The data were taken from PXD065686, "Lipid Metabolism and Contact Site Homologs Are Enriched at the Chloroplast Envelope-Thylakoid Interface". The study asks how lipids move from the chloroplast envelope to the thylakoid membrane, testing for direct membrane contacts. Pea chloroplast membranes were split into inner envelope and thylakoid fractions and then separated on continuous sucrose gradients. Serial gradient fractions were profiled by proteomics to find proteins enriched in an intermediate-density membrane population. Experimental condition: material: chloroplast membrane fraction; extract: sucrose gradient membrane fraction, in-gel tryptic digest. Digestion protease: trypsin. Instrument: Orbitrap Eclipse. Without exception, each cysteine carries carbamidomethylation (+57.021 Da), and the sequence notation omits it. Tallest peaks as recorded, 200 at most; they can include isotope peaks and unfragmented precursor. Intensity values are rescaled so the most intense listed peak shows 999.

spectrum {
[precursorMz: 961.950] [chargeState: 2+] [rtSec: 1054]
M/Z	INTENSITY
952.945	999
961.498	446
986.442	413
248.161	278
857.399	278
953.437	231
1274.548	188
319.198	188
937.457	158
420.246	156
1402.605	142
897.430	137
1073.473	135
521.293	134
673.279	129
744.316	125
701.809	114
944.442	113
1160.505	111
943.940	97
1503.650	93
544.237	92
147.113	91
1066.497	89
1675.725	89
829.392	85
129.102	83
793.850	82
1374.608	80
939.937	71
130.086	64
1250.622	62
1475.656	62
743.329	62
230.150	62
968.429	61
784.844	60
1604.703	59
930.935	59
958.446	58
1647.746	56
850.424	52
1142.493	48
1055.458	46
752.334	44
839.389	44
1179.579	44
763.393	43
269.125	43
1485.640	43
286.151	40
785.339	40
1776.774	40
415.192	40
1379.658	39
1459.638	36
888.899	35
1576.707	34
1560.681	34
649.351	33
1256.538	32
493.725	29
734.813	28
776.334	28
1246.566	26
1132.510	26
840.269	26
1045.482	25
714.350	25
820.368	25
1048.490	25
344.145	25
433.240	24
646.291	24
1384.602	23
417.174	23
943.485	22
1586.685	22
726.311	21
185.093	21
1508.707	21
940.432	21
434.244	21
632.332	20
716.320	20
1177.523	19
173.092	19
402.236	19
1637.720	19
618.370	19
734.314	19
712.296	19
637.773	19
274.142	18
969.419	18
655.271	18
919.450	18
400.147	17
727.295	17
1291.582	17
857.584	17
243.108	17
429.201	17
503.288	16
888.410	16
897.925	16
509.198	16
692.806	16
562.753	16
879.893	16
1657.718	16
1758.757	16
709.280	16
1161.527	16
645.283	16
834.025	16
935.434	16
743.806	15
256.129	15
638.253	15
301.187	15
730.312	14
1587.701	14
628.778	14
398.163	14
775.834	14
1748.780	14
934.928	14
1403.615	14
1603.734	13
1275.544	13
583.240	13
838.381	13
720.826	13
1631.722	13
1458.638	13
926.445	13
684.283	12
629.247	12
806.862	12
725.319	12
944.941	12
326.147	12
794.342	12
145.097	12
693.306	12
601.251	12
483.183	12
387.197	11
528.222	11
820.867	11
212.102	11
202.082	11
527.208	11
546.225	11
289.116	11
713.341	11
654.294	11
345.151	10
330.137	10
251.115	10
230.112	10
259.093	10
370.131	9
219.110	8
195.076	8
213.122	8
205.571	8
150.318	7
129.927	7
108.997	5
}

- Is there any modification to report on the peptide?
  No, none.

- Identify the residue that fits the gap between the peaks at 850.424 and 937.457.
  A difference of 87.033 is observed; it matches serine (S), residue mass 87.032.

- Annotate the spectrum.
  129.102	y1-H2O
130.086	y1-NH3
145.097	int. TA-CO
147.113	y1
173.092	int. TA
202.082	int. SN
212.102	int. QT-H2O
230.112	int. QT
230.150	y2-H2O
243.108	int. NQ
248.161	y2
256.129	int. TTA-H2O
259.093	int. EE
269.125	b2-NH3
274.142	int. TTA
286.151	b2
289.116	int. SSN
301.187	y3-H2O
319.198	y3
387.197	a3
398.163	b3-NH3
402.236	y4-H2O
415.192	b3
417.174	int. SSNQ
420.246	y4
493.725	b8^2
503.288	y5-H2O
521.293	y5
527.208	b4-NH3
544.237	b4
628.778	b11-H2O^2
632.332	y6-NH3
637.773	b11^2
645.283	a5
649.351	y6
655.271	b5-H2O
673.279	b5
692.806	b12-H2O^2
693.306	b12-H2O^2+i
701.809	b12^2
716.320	a6
726.311	b6-H2O
727.295	b6-NH3
743.329	b13-H2O^2
744.316	b6
752.334	b13^2
763.393	y7
793.850	b14-H2O^2
794.342	b14-NH3^2
838.381	b15^2
839.389	b7-H2O
850.424	y8
857.399	b7
879.893	b16-H2O^2
888.899	b16^2
897.430	y16^2
897.925	y16^2+i
919.450	y9-H2O
937.457	y9
952.945	p-H2O^2
958.446	a8
968.429	b8-H2O
969.419	b8-NH3
986.442	b8
1045.482	a9
1048.490	y10-H2O
1055.458	b9-H2O
1066.497	y10
1073.473	b9
1132.510	a10
1142.493	b10-H2O
1160.505	b10
1179.579	y11
1250.622	y12
1256.538	b11-H2O
1274.548	b11
1275.544	b11+i
1374.608	a12
1379.658	y13
1384.602	b12-H2O
1402.605	b12
1403.615	b12+i
1475.656	a13
1485.640	b13-H2O
1503.650	b13
1508.707	y14
1576.707	a14
1586.685	b14-H2O
1587.701	b14-H2O+i
1604.703	b14
1647.746	a15
1657.718	b15-H2O
1675.725	b15
1748.780	a16
1758.757	b16-H2O
1776.774	b16

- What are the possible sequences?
  EREEEALESSNQTTATK (0.99)

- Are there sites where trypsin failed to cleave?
  Yes, 1: after R2.